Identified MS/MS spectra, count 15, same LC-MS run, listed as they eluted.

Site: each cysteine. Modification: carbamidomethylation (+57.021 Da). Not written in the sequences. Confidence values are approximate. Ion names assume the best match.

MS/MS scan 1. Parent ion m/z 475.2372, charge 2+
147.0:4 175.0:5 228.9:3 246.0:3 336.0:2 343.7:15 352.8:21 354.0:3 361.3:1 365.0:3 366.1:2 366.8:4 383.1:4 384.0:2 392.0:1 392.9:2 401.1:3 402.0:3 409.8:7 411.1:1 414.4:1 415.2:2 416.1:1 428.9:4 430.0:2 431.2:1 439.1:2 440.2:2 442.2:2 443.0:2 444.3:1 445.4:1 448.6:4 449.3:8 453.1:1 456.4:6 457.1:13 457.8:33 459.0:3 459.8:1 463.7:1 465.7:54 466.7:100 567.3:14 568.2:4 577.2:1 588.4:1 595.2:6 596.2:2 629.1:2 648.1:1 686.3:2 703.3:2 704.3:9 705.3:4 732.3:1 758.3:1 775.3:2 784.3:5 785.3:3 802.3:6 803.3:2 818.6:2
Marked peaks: 175.0 y1, 228.9 b2-NH3, 246.0 b2, 343.7 y5-H2O++, 352.8 y5++, 365.0 b3-H2O, 383.1 b3, 409.8 y6++, 449.3 y3-NH3, 466.7 precursor-H2O++, 567.3 y4, 568.2 y4 iso1, 704.3 y5, 705.3 y5 iso1
Suggested sequence: MNHTYKR (98%)
Modified residues: none; Chemical formula: C40H64N14O11S; Mass error: -0.1 ppm; Bonds covered: 4 of 6; Protein: Phosphopentomutase (deoB, A0A7W0BYD9); Protein positions: 1-7; Protein's organism: Thermaerobacillus caldiproteolyticus

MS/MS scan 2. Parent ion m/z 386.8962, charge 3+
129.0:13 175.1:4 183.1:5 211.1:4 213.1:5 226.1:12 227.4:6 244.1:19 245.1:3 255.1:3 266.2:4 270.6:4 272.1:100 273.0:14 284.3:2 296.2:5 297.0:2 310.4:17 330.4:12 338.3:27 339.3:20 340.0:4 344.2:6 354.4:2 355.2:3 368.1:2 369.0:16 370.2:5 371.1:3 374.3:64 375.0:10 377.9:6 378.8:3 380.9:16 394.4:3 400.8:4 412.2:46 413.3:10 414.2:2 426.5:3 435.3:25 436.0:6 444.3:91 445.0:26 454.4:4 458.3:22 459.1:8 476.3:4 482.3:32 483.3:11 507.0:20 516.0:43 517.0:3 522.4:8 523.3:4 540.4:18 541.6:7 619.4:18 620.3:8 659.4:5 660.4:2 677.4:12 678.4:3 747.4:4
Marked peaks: 129.0 a1 or y1-H2O, 226.1 y2-H2O, 244.1 y2, 255.1 b2-NH3, 270.6 y5++, 272.1 b2, 310.4 b5++, 338.3 b9+++, 369.0 b3, 370.2 b3 iso1, 374.3 b6++, 380.9 precursor-H2O+++, 412.2 y4, 413.3 y4 iso1, 444.3 y8++, 458.3 b8++, 482.3 b4, 483.3 b4 iso1, 507.0 b9++, 540.4 y5, 541.6 y5 iso1, 619.4 b5, 620.3 b5 iso1, 677.4 y6, 678.4 y6 iso1, 747.4 b6
Suggested sequence: RDPIHKPAPK (99%)
Modified residues: none; Chemical formula: C52H87N17O13; Mass error: -0.1 ppm; Bonds covered: 7 of 9; Protein: ATP synthase subunit beta (atpD, A0A7V9Z5L1); Protein positions: 115-124; Protein's organism: Thermaerobacillus caldiproteolyticus

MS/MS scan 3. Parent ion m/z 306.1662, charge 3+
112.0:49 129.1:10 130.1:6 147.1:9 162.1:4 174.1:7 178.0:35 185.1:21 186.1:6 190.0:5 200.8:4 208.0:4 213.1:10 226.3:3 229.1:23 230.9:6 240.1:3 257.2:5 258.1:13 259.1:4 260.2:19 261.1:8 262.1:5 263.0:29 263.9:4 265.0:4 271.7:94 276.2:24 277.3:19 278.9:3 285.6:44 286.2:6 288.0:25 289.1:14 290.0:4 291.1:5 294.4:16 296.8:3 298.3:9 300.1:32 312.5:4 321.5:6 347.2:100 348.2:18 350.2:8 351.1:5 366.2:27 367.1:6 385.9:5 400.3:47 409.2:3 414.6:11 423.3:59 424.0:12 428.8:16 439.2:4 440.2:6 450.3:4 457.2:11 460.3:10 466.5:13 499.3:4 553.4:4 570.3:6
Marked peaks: 129.1 y1-H2O, 147.1 y1, 229.1 b4++, 258.1 y2-H2O, 276.2 y2, 285.6 b5++, 288.0 y5++, 300.1 precursor-H2O+++, 347.2 y3, 366.2 y6++, 423.3 y7++, 457.2 b4, 460.3 y4, 570.3 b5
Suggested sequence: ANRDLAEK (99%)
Modified residues: none; Chemical formula: C37H65N13O14; Mass error: -0.7 ppm; Bonds covered: 7 of 7; Protein: 1-pyrroline-5-carboxylate dehydrogenase (rocA, A0A7V9ZA40); Protein positions: 70-77; Protein's organism: Thermaerobacillus caldiproteolyticus

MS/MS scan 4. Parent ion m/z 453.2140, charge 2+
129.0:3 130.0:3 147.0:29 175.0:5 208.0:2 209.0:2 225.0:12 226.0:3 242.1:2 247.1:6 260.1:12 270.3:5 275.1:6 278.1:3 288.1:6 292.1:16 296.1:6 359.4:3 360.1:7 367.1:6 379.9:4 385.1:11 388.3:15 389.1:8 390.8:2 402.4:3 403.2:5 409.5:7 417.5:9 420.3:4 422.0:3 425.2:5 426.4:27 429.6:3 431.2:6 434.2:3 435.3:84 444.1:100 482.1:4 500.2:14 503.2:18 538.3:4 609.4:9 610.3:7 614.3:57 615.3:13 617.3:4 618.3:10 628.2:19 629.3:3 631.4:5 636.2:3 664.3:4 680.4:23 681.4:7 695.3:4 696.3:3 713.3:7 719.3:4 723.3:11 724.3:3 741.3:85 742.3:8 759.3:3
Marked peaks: 147.0 y1, 260.1 y2 or a3, 288.1 b3, 385.1 b4-H2O, 388.3 y3, 403.2 b4, 444.1 precursor-H2O++, 500.2 b5-H2O, 503.2 y4, 618.3 y5, 628.2 b6-H2O, 719.3 y6, 741.3 b7-H2O
Suggested sequence: EGTDDQIK (99%)
Modified residues: none; Chemical formula: C36H60N10O17; Mass error: -0.4 ppm; Bonds covered: 5 of 7; Protein: serine-type D-Ala-D-Ala carboxypeptidase (HNR31_003774, A0A7V9ZA98); Protein positions: 226-233; Protein's organism: Thermaerobacillus caldiproteolyticus

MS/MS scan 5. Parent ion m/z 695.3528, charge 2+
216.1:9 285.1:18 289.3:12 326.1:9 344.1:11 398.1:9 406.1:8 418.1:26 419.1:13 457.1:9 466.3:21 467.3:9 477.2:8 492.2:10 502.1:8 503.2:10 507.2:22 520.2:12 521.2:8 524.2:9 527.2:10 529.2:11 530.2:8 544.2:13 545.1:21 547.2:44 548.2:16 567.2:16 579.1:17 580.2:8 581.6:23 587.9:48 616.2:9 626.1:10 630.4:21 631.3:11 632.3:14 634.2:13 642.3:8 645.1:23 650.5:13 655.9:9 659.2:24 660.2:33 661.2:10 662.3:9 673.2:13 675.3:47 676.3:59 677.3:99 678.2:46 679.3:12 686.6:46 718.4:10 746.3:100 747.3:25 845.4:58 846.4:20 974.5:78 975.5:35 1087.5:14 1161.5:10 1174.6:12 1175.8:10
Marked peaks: 216.1 b2, 285.1 b3-H2O, 398.1 b4-H2O, 418.1 y3, 527.2 b5-H2O, 529.2 y4-H2O, 544.2 y9++ or b10++, 545.1 b5, 547.2 y4, 548.2 y4 iso1, 587.9 y10++, 675.3 y5, 686.6 precursor-H2O++, 746.3 y6, 747.3 y6 iso1, 845.4 y7, 846.4 y7 iso1, 974.5 y8, 975.5 y8 iso1, 1087.5 y9, 1174.6 y10, 1175.8 y10 iso1
Suggested sequence: TNSIEVAKENER (99%)
Modified residues: none; Chemical formula: C56H96N18O23; Mass error: +1.1 ppm; Bonds covered: 8 of 11; Protein: Uncharacterized protein YaaN involved in tellurite resistance (HNR31_001970, A0A7V9Z6X7); Protein positions: 327-338; Protein's organism: Thermaerobacillus caldiproteolyticus

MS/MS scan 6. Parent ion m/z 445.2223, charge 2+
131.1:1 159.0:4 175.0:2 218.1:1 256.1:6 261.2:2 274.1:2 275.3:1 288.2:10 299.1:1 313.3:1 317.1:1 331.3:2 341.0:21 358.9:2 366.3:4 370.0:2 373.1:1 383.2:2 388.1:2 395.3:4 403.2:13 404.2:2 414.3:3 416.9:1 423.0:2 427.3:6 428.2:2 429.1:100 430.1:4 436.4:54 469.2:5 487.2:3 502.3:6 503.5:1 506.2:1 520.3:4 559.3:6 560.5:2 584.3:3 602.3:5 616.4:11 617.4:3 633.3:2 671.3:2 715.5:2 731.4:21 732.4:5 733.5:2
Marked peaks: 159.0 b2, 256.1 b3-H2O, 288.2 y2, 331.3 b4, 366.3 y7++, 403.2 y3, 404.2 y3 iso1, 436.4 precursor-H2O++, 469.2 b6-H2O, 487.2 b6, 502.3 y4, 503.5 y4 iso1, 559.3 y5, 560.5 y5 iso1, 584.3 b7-H2O, 602.3 b7, 616.4 y6, 617.4 y6 iso1, 731.4 y7, 732.4 y7 iso1
Suggested sequence: GTDGGVDIR (99%)
Modified residues: none; Chemical formula: C35H60N12O15; Mass error: -0.1 ppm; Bonds covered: 6 of 8; Protein: Alpha-amylase (HNR31_001529, A0A7V9Z642); Protein positions: 291-299; Protein's organism: Thermaerobacillus caldiproteolyticus

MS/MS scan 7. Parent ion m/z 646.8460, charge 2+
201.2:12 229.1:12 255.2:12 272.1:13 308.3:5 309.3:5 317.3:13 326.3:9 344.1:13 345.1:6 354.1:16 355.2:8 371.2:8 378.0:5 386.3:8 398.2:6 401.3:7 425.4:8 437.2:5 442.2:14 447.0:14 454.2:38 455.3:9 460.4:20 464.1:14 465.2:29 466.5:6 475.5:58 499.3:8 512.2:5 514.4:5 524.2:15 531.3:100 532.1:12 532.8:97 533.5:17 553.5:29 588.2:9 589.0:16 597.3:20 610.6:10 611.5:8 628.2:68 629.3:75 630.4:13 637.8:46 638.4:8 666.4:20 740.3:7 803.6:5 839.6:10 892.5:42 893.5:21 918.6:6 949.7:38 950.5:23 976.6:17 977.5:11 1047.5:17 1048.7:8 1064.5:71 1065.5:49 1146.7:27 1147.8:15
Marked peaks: 201.2 a2, 229.1 b2, 317.3 y3, 326.3 b3-H2O, 344.1 b3, 398.2 y7++, 401.3 b4, 437.2 y4-NH3, 447.0 y8++, 454.2 y4, 455.3 y4 iso1, 466.5 y9-H2O++, 475.5 y9++, 532.8 y10++, 553.5 y5, 597.3 y11++, 637.8 precursor-H2O++, 666.4 y6, 740.3 b7, 892.5 y8, 893.5 y8 iso1, 949.7 y9, 976.6 b9, 977.5 b9 iso1, 1047.5 b10, 1048.7 b10 iso1, 1064.5 y10, 1065.5 y10 iso1, 1146.7 b11, 1147.8 b11 iso1
Suggested sequence: VEDGPELVHAVK (99%)
Modified residues: none; Chemical formula: C57H93N15O19; Mass error: +0.2 ppm; Bonds covered: 11 of 11; Protein: Diketogulonate reductase-like aldo/keto reductase (HNR31_000002, A0A7W0BX61); Protein positions: 28-39; Protein's organism: Thermaerobacillus caldiproteolyticus

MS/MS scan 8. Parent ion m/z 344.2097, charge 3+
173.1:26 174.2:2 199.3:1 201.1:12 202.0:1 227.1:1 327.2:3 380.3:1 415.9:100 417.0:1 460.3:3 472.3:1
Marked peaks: 173.1 a2, 201.1 b2 or b4++, 415.9 y7++
Suggested sequence: SIAEEIIKK (90%)
Modified residues: none; Chemical formula: C46H83N11O15; Mass error: +0.3 ppm; Bonds covered: 1 of 8; Protein: Elongation factor G (fusA, A0A7V9ZAA2); Protein positions: 680-688; Protein's organism: Thermaerobacillus caldiproteolyticus

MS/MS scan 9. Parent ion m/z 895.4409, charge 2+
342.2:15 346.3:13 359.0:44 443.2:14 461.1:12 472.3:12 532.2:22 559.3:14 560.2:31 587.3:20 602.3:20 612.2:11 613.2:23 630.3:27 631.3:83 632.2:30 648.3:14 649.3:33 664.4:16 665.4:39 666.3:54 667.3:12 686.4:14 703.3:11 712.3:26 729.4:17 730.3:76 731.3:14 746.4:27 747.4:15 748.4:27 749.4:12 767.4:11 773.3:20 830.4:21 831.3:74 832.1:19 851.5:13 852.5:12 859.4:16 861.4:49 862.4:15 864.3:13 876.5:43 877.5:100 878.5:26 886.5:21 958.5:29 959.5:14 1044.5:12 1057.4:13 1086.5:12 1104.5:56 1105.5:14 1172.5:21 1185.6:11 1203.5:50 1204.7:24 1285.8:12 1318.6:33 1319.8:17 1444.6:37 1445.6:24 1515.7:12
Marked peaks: 342.2 b3-NH3, 346.3 y3, 359.0 b3, 461.1 y4, 472.3 b4, 559.3 a5, 587.3 b5, 602.3 y11++, 665.4 b12++, 686.4 b6, 729.4 y6-NH3, 746.4 y6, 747.4 y6 iso1, 861.4 y7, 862.4 y7 iso1, 886.5 precursor-H2O++, 958.5 y8-H2O, 959.5 y8-H2O iso1, 1044.5 b10, 1086.5 y10-H2O, 1104.5 y10, 1105.5 y10 iso1, 1172.5 a11, 1185.6 y11-H2O, 1203.5 y11, 1318.6 y12, 1444.6 b13, 1445.6 b13 iso1, 1515.7 b14
Suggested sequence: NMIIDVGADDREDAKK (99%)
Modified residues: none; Chemical formula: C73H124N22O28S; Mass error: -0.2 ppm; Bonds covered: 9 of 15; Protein: Putative aminopeptidase FrvX (HNR31_000603, A0A7W0BYV3); Protein positions: 135-150; Protein's organism: Thermaerobacillus caldiproteolyticus

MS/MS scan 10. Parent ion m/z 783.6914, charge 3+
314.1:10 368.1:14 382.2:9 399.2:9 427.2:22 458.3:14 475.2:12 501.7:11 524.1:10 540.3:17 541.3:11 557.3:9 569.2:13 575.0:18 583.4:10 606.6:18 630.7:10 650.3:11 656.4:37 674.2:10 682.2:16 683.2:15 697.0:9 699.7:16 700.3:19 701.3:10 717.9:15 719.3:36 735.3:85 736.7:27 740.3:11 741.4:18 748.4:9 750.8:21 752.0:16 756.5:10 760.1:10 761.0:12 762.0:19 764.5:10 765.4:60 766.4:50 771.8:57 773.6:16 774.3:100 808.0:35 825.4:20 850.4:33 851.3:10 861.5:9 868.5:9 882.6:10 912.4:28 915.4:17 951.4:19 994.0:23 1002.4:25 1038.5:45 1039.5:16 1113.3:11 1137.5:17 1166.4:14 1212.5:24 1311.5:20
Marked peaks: 475.2 y4, 557.3 b10++, 569.2 y10++ or b5-NH3, 656.4 b12++, 699.7 b13++, 735.3 y6, 741.4 b14-H2O++, 750.8 b14++, 808.0 b15++, 825.4 y15++, 850.4 y7, 851.3 y7 iso1, 882.6 y16++, 951.4 y8, 1038.5 y9, 1039.5 y9 iso1, 1113.3 b10, 1137.5 y10, 1212.5 b11, 1311.5 b12
Suggested sequence: ENLDNNPSNDVVSTDPYSVNR (90%)
Modified residues: none; Chemical formula: C96H149N29O40; Mass error: +0.3 ppm; Bonds covered: 9 of 20; Protein: Uncharacterized protein (HNR31_000667, A0A7V9Z4S7); Protein positions: 394-414; Protein's organism: Thermaerobacillus caldiproteolyticus

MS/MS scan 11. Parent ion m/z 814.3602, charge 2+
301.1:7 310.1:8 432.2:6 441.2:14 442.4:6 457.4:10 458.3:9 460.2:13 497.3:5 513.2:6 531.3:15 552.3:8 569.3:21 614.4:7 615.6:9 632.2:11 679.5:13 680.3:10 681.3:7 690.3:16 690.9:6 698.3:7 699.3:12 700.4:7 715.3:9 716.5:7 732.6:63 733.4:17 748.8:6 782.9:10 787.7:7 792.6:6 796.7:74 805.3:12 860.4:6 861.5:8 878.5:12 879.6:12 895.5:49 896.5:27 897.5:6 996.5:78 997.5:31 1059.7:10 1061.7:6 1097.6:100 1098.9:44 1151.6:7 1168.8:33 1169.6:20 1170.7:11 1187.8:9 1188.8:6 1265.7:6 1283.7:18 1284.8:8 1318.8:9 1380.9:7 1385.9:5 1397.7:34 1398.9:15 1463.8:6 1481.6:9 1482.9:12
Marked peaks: 310.1 y2, 432.2 a4, 441.2 y3, 460.2 b4, 513.2 b5-H2O, 531.3 b5, 552.3 y4-NH3, 569.3 y4, 614.4 b6-H2O, 632.2 b6, 715.3 b7-H2O or y5-NH3, 732.6 y5, 733.4 b7, 805.3 precursor-H2O++, 878.5 b8-H2O or y6-NH3, 895.5 y6, 896.5 b8, 897.5 b8 iso1, 996.5 y7, 997.5 y7 iso1, 1097.6 y8, 1151.6 y9-NH3, 1168.8 y9, 1265.7 y10-H2O, 1283.7 y10, 1284.8 y10 iso1, 1397.7 y11, 1398.9 y11 iso1, 1463.8 b12-H2O, 1481.6 b12
Suggested sequence: MVNDATTYYQMYK (99%)
Modified residues: none; Chemical formula: C72H106N16O23S2; Mass error: +0.0 ppm; Bonds covered: 11 of 12; Protein: Oligopeptide transport system substrate-binding protein (HNR31_002944, A0A7V9Z8X6); Protein positions: 254-266; Protein's organism: Thermaerobacillus caldiproteolyticus

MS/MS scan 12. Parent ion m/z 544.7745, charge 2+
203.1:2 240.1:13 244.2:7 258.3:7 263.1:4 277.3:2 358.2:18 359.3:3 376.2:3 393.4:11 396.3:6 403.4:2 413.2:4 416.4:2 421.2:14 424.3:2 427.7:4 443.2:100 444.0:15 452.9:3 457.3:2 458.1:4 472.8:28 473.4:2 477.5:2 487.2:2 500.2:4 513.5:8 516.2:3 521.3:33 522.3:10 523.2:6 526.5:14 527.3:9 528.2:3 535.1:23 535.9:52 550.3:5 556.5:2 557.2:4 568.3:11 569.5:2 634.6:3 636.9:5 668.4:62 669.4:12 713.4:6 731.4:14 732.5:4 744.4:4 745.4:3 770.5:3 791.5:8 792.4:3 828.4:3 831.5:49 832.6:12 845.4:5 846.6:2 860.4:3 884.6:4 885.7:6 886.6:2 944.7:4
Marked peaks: 240.1 b3-H2O, 244.2 y2, 258.3 b3, 358.2 y3, 359.3 y3 iso1, 421.2 b4, 472.8 y7++, 521.3 y4, 522.3 y4 iso1, 535.9 precursor-H2O++, 550.3 b5-H2O, 568.3 b5, 569.5 b5 iso1, 668.4 y5, 669.4 y5 iso1, 713.4 b6-H2O, 731.4 b6, 732.5 b6 iso1, 828.4 b7-NH3, 831.5 y6, 832.6 y6 iso1, 845.4 b7, 846.6 b7 iso1
Suggested sequence: GSLYFYNPK (99%)
Modified residues: none; Chemical formula: C53H73N11O14; Mass error: +0.6 ppm; Bonds covered: 6 of 8; Protein: Spore germination cell wall hydrolase CwlJ-like protein (HNR31_003248, A0A7W0C074); Protein positions: 184-192; Protein's organism: Thermaerobacillus caldiproteolyticus

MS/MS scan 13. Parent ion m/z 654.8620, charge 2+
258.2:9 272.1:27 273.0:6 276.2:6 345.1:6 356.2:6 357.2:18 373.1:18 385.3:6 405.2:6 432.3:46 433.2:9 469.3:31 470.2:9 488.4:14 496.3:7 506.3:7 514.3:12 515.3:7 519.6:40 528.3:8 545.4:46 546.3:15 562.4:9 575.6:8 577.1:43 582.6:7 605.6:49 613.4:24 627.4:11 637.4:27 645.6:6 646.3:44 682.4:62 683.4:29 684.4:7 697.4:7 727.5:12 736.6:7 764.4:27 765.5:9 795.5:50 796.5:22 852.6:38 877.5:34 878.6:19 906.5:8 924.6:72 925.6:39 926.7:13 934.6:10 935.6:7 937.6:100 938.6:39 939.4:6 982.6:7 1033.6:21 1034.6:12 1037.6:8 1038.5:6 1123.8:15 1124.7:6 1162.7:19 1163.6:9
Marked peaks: 258.2 y2-H2O, 272.1 b3, 276.2 y2, 357.2 a4 or y3-H2O, 385.3 b4, 432.3 y4, 433.2 y4 iso1, 496.3 b5-H2O, 514.3 b5, 519.6 y9++, 528.3 y5-NH3, 545.4 y5, 546.3 y5 iso1, 577.1 y10++, 605.6 y11++, 627.4 b6, 646.3 precursor-H2O++, 682.4 y6, 683.4 y6 iso1, 764.4 b7, 765.5 b7 iso1, 795.5 y7, 796.5 y7 iso1, 877.5 b8, 878.6 b8 iso1, 924.6 y8, 925.6 y8 iso1, 934.6 b9, 935.6 b9 iso1, 1033.6 b10, 1034.6 b10 iso1, 1037.6 y9, 1038.5 y9 iso1, 1162.7 b11, 1163.6 b11 iso1
Suggested sequence: VGDIELHIGVEK (99%)
Modified residues: none; Chemical formula: C58H97N15O19; Mass error: +0.7 ppm; Bonds covered: 11 of 11; Protein: Catechol 2,3-dioxygenase-like lactoylglutathione lyase family enzyme (HNR31_001894, A0A7W0BY06); Protein positions: 52-63; Protein's organism: Thermaerobacillus caldiproteolyticus

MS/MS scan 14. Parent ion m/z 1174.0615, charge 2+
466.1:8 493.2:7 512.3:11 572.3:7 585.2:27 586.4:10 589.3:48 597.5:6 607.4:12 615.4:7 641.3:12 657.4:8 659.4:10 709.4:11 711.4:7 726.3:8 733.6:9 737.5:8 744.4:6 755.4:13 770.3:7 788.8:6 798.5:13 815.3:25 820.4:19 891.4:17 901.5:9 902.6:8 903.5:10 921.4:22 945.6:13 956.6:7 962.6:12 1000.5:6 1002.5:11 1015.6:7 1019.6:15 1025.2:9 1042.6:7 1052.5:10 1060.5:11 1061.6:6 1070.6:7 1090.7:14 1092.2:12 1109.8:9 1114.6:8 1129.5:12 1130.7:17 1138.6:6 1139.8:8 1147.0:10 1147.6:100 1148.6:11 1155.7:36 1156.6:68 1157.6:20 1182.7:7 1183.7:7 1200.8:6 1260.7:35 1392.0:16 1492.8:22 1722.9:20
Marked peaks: 493.2 b5-NH3, 597.5 a6, 607.4 b6-H2O, 709.4 b7-NH3, 726.3 b7, 820.4 y7, 891.4 y8, 956.6 b9, 1002.5 y9-NH3, 1015.6 y19-H2O++, 1019.6 y9, 1070.6 b10-NH3, 1090.7 y10, 1129.5 y11-H2O, 1147.6 y11, 1148.6 y11 iso1, 1182.7 b11-H2O, 1260.7 y12, 1492.8 y14, 1722.9 y16
Suggested sequence: QGNPLDTETMIGAQASSEQLEK (99%)
Modified residues: none; Chemical formula: C96H159N27O39S; Mass error: +3.2 ppm; Bonds covered: 10 of 21; Protein: Putative aldehyde dehydrogenase AldA (HNR31_001308, A0A7W0BY09); Protein positions: 330-351; Protein's organism: Thermaerobacillus caldiproteolyticus

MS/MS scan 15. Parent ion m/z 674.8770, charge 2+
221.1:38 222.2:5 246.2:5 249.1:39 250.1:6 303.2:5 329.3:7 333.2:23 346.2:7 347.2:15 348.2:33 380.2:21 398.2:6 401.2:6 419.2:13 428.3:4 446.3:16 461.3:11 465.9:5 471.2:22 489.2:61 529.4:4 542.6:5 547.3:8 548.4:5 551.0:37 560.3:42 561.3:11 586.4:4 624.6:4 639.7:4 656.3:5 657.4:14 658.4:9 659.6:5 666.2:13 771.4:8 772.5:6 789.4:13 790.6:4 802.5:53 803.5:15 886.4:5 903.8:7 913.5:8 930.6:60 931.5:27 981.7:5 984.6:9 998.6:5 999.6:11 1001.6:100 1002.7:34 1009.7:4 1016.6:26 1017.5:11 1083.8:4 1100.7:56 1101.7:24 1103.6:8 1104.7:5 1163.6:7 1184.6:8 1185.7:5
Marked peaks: 221.1 a2, 246.2 y2, 249.1 b2, 333.2 y3, 348.2 b3, 401.2 b4-H2O, 419.2 b4, 428.3 y4-H2O, 446.3 y4, 465.9 y8++, 529.4 b5-H2O, 547.3 b5, 551.0 y10++, 560.3 y5, 561.3 y5 iso1, 624.6 y11++, 666.2 precursor-H2O++, 771.4 b7-H2O, 789.4 b7, 790.6 b7 iso1, 802.5 y7, 803.5 y7 iso1, 886.4 b8-NH3, 913.5 y8-NH3, 930.6 y8, 931.5 y8 iso1, 984.6 y9-NH3, 998.6 b9-H2O, 999.6 b9-NH3, 1001.6 y9, 1002.7 y9 iso1, 1016.6 b9, 1017.5 b9 iso1, 1100.7 y10, 1101.7 y10 iso1, 1103.6 b10, 1104.7 b10 iso1, 1184.6 b11-H2O
Suggested sequence: TFVAQELNLSVK (99%)
Modified residues: none; Chemical formula: C61H101N15O19; Mass error: -0.3 ppm; Bonds covered: 9 of 11; Protein: Malate dehydrogenase (mdh, A0A7V9Z487); Protein positions: 159-170; Protein's organism: Thermaerobacillus caldiproteolyticus

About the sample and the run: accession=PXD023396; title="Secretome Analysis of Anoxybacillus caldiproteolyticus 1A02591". The sample comes from Thermaerobacillus caldiproteolyticus. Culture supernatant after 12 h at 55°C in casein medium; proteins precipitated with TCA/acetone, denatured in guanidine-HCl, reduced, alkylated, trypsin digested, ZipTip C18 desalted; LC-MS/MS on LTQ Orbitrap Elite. The sample: strain: 1A02591; material: culture supernatant (secretome); medium: casein medium (0.3% casein, 0.2% yeast extract, artificial seawater, pH 7.5); time: 12 h growth at 55°C; extract: TCA/acetone precipitated proteins, trypsin digest; genome: JAEILW000000000. Proteolytic enzyme: trypsin. Acquisition details: instrument LTQ Orbitrap Elite, fragmentation CID. Low-resolution MS/MS; allow 0.5 m/z on fragment masses.